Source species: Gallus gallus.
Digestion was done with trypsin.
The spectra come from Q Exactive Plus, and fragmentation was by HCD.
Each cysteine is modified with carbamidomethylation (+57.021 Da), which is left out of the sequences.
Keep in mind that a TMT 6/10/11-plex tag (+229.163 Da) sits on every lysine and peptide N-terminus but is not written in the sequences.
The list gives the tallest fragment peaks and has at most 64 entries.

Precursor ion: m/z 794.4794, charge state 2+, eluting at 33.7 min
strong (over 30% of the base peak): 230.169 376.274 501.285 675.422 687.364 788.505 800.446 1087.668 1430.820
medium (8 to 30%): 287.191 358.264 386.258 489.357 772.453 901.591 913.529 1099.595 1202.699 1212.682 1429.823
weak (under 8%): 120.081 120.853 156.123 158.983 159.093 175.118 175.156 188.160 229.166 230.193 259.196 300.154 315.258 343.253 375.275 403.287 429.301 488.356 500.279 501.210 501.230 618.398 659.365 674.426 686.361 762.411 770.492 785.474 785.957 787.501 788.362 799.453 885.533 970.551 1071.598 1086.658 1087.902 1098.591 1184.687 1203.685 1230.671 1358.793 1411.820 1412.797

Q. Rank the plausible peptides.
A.
1. GVDWILGEIK, probability 99%

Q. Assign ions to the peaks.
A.
m/z 159.093: immonium W
m/z 230.169: whole tag
m/z 259.196: a1
m/z 287.191: b1
m/z 300.154: internal LGE
m/z 358.264: a2
m/z 376.274: y1
m/z 386.258: b2
m/z 489.357: y2
m/z 501.285: b3
m/z 618.398: y3
m/z 659.365: a4
m/z 675.422: y4
m/z 687.364: b4
m/z 770.492: y5-H2O
m/z 772.453: a5
m/z 785.474: precursor-H2O++
m/z 785.957: precursor-NH3++
m/z 788.505: y5
m/z 800.446: b5
m/z 885.533: a6
m/z 901.591: y6
m/z 913.529: b6
m/z 970.551: b7
m/z 1071.598: a8
m/z 1087.668: y7
m/z 1099.595: b8
m/z 1184.687: y8-H2O
m/z 1202.699: y8
m/z 1212.682: b9

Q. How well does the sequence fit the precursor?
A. Referenced to the computed m/z of 794.4792, the error is +0.3 ppm.

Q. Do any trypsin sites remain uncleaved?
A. None were missed.

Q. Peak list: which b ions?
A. b1, b2, b3, b4, b5, b6, b7, b8 and b9.